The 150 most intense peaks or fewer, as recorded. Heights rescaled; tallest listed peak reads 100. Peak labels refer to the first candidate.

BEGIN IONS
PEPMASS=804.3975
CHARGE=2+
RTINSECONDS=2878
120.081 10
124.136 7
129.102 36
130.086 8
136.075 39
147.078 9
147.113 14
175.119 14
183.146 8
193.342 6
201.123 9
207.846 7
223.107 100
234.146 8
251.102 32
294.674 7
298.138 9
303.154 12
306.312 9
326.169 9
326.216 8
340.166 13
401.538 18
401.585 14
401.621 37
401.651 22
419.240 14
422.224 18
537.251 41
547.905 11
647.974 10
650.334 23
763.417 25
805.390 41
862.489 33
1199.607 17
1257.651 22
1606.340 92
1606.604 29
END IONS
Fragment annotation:
- 223.107: a2
- 537.251: y5
- 136.075: Y immonium
- 129.102: y1-H2O
- 862.489: y8
- 251.102: b2
- 763.417: y7
- 650.334: y6
- 422.224: y4
- 1199.607: y11
- 147.113: y1
- 130.086: y1-NH3
- 234.146: y2
Candidate sequences:
1) SYTGSSYVLIDSTSK (prob. 90%)
Modified residues: none
Formula: C70H110N16O27
Intensity explained: 47%
Bonds covered: 9 of 14
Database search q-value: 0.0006
Protein: MFS domain-containing protein (A0A5K4F3E2)
Residues: 236-250
Neutral mass: 1606.780 Da
Order not shown by the fragments: S1-Y2, T3-G4, S5-Y7, S12-T13

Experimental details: Organism(s): Schistosoma mansoni. Reanalysis of shotgun proteomics data from dissected esophageal fragments of adult Schistosoma mansoni worms, aimed at characterising esophageal gland proteins (such as MEG proteins) as potential vaccine antigens. The original design compared esophageal fragments with the posterior male body as a reference proteome. Conditions of this sample: material: esophageal fragment of adult worm; time: adult, 45 days after mouse infection. Digested with trypsin. Instrument for these spectra: Q Exactive HF.